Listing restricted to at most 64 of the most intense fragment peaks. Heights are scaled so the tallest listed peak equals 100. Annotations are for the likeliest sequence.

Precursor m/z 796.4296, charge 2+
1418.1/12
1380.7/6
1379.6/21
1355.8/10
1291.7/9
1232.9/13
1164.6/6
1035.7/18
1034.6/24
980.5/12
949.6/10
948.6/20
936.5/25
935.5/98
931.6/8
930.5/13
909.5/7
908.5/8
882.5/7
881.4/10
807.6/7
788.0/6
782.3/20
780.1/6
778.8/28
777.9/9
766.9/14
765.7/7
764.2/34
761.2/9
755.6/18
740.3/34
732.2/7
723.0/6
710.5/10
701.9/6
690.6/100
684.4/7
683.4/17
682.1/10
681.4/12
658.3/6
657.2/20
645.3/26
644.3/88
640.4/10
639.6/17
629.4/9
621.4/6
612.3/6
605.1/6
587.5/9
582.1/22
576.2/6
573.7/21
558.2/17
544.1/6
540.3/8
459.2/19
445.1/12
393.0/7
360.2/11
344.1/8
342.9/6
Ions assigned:
  360.2 y3
  459.2 y4
  540.3 b5-H2O
  558.2 b5
  587.5 y5
  629.4 a6
  644.3 y6
  645.3 y6 iso1
  657.2 b6
  658.3 b6 iso1
  690.6 y12²⁺
  740.3 y13²⁺
  807.6 y7
  930.5 b8-H2O
  931.6 b8-H2O iso1
  935.5 y8
  936.5 y8 iso1
  948.6 b8
  949.6 b8 iso1
  1034.6 y9
  1035.7 y9 iso1
  1379.6 y12
  1380.7 y12 iso1
Leading candidate: IVTDEVKYGQVGQR (confidence 99%)
Modifications: none; Chemical formula: C69H114N20O23; Precursor mass error: +5.1 ppm; Bonds covered: 9 of 13; Protein: Mitochondrial import inner membrane translocase subunit TIM50 (Tb09.160.4480, Q38EV9); Protein positions: 211-224; Measured neutral mass: 1590.845 Da; Order taken from the database: T3-E5, G12-R14

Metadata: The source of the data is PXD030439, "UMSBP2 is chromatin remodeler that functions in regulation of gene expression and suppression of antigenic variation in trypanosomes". Organism of origin: Trypanosoma brucei. Sample details: material: cell lysate; treatment: affinity pull-down with TbUMSBP2 bait; extract: high-salt eluate, SDS-PAGE gel band, tryptic digest. Enzyme used for proteolysis: trypsin. Fragmentation by CID; spectra measured on LTQ Orbitrap. Expect fragment mass errors of up to 0.5 m/z.